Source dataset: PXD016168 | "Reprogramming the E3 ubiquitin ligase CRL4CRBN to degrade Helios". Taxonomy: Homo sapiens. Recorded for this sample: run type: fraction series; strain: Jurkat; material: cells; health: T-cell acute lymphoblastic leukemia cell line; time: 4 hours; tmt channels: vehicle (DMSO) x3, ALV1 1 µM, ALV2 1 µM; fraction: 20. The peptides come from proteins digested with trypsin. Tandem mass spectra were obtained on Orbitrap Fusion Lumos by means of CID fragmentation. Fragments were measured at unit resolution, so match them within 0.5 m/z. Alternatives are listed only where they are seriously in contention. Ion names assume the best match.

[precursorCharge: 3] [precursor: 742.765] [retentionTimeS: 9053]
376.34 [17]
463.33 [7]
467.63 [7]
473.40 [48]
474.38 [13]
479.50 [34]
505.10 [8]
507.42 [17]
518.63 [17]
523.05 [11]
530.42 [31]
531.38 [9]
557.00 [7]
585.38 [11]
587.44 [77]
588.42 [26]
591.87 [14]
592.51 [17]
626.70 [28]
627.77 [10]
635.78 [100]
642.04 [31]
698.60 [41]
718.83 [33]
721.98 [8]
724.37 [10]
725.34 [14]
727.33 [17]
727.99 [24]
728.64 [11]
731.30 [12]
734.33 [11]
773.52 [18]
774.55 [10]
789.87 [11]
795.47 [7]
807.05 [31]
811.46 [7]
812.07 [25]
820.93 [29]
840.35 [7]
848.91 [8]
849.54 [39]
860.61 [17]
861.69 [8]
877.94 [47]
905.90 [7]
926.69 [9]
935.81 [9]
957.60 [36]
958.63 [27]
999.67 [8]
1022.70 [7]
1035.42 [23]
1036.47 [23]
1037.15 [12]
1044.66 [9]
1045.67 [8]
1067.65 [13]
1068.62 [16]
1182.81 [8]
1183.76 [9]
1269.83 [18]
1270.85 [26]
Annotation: {"376.34": "y1 +K(+229.16)", "473.40": "y2 +P", "530.42": "y3 +G", "587.44": "y4 +G", "773.52": "y5 +W", "860.61": "y6 +S", "957.60": "y7 +P", "479.50": "y7^2", "1044.66": "y8 +S", "523.05": "y8^2", "518.63": "b7^2", "1182.81": "b8 +F", "591.87": "b8^2", "1269.83": "b9 +S", "635.78": "b9^2", "727.33": "b11^2 +PS", "848.91": "b13^2 +WG", "877.94": "b14^2 +G", "811.46": "b12-H2O^2", "474.38": "y2 iso1", "531.38": "y3 iso1", "588.42": "y4 iso1", "774.55": "y5 iso1", "861.69": "y6 iso1", "958.63": "y7 iso1", "1045.67": "y8 iso1"}
Sequence: (+229.16)-LRPQPLTFSPSWGGPK(+229.16), 99%
Chemical formula: C99[13C]8H166N24[15N]2O25
Monoisotopic mass: 2225.2727 Da
Bond coverage: 9 of 15
From protein: Transcription factor 19 (TCF19, Q9Y242)
Position in protein: 185-200
Taxon: Homo sapiens
Measured neutral mass: 2225.273 Da
Order taken from the database: L1-T7